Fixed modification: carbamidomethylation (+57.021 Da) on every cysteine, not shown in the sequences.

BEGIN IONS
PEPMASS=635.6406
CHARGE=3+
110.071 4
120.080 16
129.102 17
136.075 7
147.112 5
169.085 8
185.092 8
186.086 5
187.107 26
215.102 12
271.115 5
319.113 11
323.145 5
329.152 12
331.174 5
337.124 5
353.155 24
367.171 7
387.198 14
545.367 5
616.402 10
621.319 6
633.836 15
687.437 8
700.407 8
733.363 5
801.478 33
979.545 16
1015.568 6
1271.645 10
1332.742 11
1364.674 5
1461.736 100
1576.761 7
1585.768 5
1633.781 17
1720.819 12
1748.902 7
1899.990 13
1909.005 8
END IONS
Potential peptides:
1) [+42.0106]-AASGDPGSAESYRSPLAAR (prob. 90%)
Share of listed intensity explained: 31% | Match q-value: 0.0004 | Organism: Mus musculus | Order not shown by the fragments: A1-A2, G7-R19
Fragment ions: 1364.674 y_13+; 1461.736 y_14+; 1576.761 y_15+; 1633.781 y_16+; 1720.819 y_17+; 185.092 b_2+; 136.075 Imm-Y

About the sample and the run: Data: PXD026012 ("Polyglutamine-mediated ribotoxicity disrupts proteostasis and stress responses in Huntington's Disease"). Species in the dataset: Homo sapiens and Mus musculus. Recorded for this sample: method: HCD, Orbitrap MS/MS peak list (MaxQuant). Proteolytic enzyme: trypsin. Multiply charged fragments may be listed at their singly charged m/z, since the data were charge-deconvoluted.